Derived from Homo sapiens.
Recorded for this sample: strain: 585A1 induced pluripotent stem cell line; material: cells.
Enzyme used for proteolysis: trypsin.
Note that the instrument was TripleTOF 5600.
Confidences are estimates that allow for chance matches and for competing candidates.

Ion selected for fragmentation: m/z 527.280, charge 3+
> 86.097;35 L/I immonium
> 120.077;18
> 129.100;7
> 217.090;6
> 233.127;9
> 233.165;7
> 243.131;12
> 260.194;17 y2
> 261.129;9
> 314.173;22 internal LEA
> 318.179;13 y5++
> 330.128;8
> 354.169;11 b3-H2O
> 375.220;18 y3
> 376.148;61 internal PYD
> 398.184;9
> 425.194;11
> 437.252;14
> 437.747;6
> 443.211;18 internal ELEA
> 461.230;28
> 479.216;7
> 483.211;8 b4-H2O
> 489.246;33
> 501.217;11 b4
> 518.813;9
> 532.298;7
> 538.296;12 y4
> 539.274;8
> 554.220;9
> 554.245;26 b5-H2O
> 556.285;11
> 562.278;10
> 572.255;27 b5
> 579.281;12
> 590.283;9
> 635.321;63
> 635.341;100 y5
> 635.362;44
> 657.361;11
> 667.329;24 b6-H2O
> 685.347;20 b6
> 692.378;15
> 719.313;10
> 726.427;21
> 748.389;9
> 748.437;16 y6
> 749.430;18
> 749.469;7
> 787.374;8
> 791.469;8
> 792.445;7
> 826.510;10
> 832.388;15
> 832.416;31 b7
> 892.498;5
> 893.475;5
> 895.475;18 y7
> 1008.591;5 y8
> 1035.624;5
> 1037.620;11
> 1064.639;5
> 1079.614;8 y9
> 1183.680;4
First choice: EELEALFLPYDLK - almost certain
Modifications: none
Elemental formula: C75H114N14O23
Explained intensity: 48%
Source protein: RNA cytidine acetyltransferase (NAT10, Q9H0A0)
Position in protein: 811-823
Species: Homo sapiens
Precursor neutral mass: 1578.818 Da
Residues whose order the peaks leave open: E1-E4, L12-K13